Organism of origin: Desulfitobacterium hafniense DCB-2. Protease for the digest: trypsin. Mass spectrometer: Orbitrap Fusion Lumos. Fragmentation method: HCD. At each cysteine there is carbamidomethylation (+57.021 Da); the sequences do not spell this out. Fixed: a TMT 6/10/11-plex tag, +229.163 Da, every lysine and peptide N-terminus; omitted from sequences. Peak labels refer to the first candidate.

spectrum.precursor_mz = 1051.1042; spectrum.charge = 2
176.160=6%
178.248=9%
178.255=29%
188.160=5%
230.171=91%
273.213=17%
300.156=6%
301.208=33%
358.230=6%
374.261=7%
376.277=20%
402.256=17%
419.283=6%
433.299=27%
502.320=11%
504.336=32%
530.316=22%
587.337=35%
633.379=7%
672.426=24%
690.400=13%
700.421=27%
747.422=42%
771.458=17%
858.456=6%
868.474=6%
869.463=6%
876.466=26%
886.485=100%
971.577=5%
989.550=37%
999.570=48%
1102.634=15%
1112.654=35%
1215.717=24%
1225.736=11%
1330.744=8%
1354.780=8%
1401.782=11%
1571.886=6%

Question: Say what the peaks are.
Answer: [(376.28, "y1"), (433.30, "y2"), (504.34, "y3"), (633.38, "y4"), (690.40, "y5"), (747.42, "y6"), (876.47, "y7"), (989.55, "y8"), (1102.63, "y9"), (1215.72, "y10"), (1330.74, "y11"), (1401.78, "y12"), (1571.89, "y14"), (301.21, "b1"), (402.26, "b2"), (530.32, "b3"), (587.34, "b4"), (700.42, "b5"), (771.46, "b6"), (886.49, "b7"), (999.57, "b8"), (1112.65, "b9"), (1225.74, "b10"), (1354.78, "b11"), (858.46, "y7-H2O"), (868.47, "b7-H2O"), (869.46, "b7-NH3"), (273.21, "a1"), (374.26, "a2"), (502.32, "a3"), (672.43, "a5"), (971.58, "a8"), (300.16, "int. LAD"), (230.17, "cleaved tag")]

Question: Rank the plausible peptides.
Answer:
1) ATQGLADLILEGGEAGK	firm, 99%